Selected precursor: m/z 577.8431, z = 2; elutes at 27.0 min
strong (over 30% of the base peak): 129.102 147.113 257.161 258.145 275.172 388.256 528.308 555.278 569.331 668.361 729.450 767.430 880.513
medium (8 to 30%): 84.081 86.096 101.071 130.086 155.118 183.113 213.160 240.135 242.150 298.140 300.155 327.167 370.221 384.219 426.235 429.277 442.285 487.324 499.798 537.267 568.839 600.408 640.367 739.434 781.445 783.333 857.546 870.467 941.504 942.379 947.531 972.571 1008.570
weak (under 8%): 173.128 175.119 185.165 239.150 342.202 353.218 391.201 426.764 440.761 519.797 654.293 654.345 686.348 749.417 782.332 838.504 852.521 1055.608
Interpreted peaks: -
Peptide call: unknown
Measured neutral mass: 1153.672 Da

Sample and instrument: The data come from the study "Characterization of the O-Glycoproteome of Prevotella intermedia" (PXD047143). Species sampled: Prevotella intermedia ATCC 25611 = DSM 20706. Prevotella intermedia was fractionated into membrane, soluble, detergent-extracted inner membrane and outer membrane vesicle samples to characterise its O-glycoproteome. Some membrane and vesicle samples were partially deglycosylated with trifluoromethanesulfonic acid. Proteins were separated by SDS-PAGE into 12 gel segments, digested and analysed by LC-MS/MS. The sample: strain: ATCC 25611. Enzyme: trypsin. For these measurements the instrument was Orbitrap Fusion Lumos and fragmentation was done by HCD.